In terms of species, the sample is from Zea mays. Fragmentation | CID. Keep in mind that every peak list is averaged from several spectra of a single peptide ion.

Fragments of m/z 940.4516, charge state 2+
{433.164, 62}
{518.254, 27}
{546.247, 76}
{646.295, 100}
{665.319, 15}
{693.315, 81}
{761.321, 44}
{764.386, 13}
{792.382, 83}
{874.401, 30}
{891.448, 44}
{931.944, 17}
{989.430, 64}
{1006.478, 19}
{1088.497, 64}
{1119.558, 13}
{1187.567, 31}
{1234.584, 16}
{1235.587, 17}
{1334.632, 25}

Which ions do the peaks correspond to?
433.16  b4
518.25  a5
546.25  b5
646.30  y6
665.32  a6
693.32  b6
761.32  y7
764.39  a7
792.38  b7
874.40  y8
891.45  b8
989.43  y9
1006.48  b9
1088.50  y10
1119.56  b10
1187.57  y11
1234.58  b11
1235.59  b11 iso1
1334.63  y12

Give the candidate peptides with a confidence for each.
  PYGDIFVVDIDPEDASK, probability 99%

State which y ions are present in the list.
y6, y7, y8, y9, y10, y11 and y12.

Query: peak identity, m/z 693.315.
The signal at m/z 693.315 corresponds to b6, namely the first 6 residues (PYGDIF), charge 1+.

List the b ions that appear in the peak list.
b4, b5, b6, b7, b8, b9, b10 and b11.

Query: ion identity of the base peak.
For m/z 646.295, the assignment is y6: the last 6 residues (PEDASK), charge 1+.